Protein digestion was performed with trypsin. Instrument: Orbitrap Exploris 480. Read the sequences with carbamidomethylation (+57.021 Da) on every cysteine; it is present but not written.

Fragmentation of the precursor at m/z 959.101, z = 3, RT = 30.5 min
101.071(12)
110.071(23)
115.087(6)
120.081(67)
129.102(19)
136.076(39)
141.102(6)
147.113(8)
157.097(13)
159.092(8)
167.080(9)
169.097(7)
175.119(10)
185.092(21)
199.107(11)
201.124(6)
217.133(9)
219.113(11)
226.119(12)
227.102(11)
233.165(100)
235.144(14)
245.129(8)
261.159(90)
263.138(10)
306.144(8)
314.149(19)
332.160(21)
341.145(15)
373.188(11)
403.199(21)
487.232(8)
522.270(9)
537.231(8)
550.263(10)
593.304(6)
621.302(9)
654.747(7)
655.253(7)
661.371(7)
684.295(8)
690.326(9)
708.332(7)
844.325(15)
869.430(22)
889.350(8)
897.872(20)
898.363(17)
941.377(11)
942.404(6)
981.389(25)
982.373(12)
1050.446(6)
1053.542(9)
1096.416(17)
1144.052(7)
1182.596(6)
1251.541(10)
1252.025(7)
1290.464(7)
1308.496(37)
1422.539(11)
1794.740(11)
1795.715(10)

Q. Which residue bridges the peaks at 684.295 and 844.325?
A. Difference 160.030, in line with cysteine (C) with carbamidomethylation (residue mass 160.031).

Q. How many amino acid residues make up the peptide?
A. 24 residues in total.

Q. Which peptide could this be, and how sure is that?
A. FILPSFAFASPFQNPDN(+0.98)HCFCTEK 98%

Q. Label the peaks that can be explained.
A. imm Q at 101.071, imm H at 110.071, imm F at 120.081, y1-H2O at 129.102, y1 at 147.113, int. PS-CO at 157.097, int. PS-H2O at 167.080, int. PS at 185.092, int. PF-CO at 217.133, int. FA at 219.113, a2 at 233.165, int. PF at 245.129, b2 at 261.159, int. SFA at 306.144, int. PSF-H2O at 314.149, int. PSF at 332.160, int. PFQ at 373.188, int. PSFA at 403.199, int. PFQN at 487.232, y4 at 537.231, int. PSFAF at 550.263, int. PSFAFA at 621.302, y10(2+) at 654.747, y10(2+) isotope at 655.253, y5 at 684.295, y6 at 844.325, y14-NH3(2+) at 889.350, y14(2+) at 897.872, y15(2+) at 941.377, y7 at 981.389, y17(2+) at 1050.446, y8 at 1096.416, y21(2+) at 1251.541, y10-H2O at 1290.464, y10 at 1308.496, y11 at 1422.539, y14 at 1794.740

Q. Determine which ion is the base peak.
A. At m/z 233.165: a2, corresponding to the first 2 residues (FI), charge 1+, minus CO.

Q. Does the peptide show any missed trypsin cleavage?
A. Zero.

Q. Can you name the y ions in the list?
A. y1, y4, y5, y6, y7, y8, y10, y11, y14, y15, y17 and y21.

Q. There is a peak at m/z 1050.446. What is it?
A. What appears at m/z 1050.446 is y17(2+), namely the last 17 residues (FASPFQNPDNHCFCTEK), charge 2+.